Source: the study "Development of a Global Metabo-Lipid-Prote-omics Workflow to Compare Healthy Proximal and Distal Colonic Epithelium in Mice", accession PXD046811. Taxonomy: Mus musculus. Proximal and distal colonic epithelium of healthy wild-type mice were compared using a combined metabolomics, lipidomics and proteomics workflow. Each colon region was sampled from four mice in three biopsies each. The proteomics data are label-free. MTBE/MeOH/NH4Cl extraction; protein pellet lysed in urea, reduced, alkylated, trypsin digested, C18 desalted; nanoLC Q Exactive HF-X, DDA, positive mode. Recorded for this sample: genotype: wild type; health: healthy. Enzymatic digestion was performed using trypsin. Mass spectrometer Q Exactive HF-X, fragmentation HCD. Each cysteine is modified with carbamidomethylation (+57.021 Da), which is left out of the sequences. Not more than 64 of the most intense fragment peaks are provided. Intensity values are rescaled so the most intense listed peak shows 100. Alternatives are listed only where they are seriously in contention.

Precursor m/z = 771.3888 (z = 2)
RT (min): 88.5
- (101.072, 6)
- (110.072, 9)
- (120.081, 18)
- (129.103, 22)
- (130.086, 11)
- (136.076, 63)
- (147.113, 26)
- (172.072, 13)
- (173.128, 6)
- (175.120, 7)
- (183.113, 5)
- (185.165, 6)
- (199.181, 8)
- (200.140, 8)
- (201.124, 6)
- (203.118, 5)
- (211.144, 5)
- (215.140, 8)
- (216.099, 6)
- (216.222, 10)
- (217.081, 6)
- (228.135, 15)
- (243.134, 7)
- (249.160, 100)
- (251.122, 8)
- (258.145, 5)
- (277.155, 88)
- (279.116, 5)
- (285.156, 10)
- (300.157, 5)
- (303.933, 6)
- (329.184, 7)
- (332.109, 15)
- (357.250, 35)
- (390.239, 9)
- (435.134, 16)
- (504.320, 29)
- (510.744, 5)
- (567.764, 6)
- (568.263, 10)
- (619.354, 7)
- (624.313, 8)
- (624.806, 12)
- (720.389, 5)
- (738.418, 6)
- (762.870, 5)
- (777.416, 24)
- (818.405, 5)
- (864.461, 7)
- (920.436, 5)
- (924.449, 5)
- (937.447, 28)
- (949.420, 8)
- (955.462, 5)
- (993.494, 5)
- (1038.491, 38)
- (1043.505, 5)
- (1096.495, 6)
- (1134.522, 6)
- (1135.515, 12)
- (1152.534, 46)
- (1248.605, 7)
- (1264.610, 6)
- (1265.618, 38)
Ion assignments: a2 at 249.16; b2 at 277.16; imm(Y) at 136.08; y10 at 1152.53; y11 at 1265.62; y9 at 1038.49; y3 at 357.25; y4 at 504.32; y8 at 937.45; y1 at 147.11; y7 at 777.42; y1-H2O at 129.10; imm(F) at 120.08; int(LN) at 228.14; y11-NH3^2+ at 624.81; y10-NH3 at 1135.52; y1-NH3 at 130.09; y10-NH3^2+ at 568.26; b3 at 390.24; y11-H2O^2+ at 624.31; int(LN-CO) at 200.14; y11-NH3 at 1248.61; int(LNT) at 329.18; y10-H2O^2+ at 567.76; y10-H2O at 1134.52; int(TD) at 217.08; int(NT) at 216.10; y9-H2O^2+ at 510.74; y6 at 720.39; precursor-NH3^2+ at 762.87; int(PI) at 211.14
Possible peptides: {"YLLNTCGTDFPIK": "99%"}
Chemical formula: C70H108N16O21S
Share of listed intensity explained: 75%
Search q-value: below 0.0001
Source protein: Beta-1,3-galactosyl-O-glycosyl-glycoprotein beta-1,6-N-acetylglucosaminyltransferase 3 (Gcnt3, Q5JCT0)
Species: Mus musculus
Observed mass: 1540.763 Da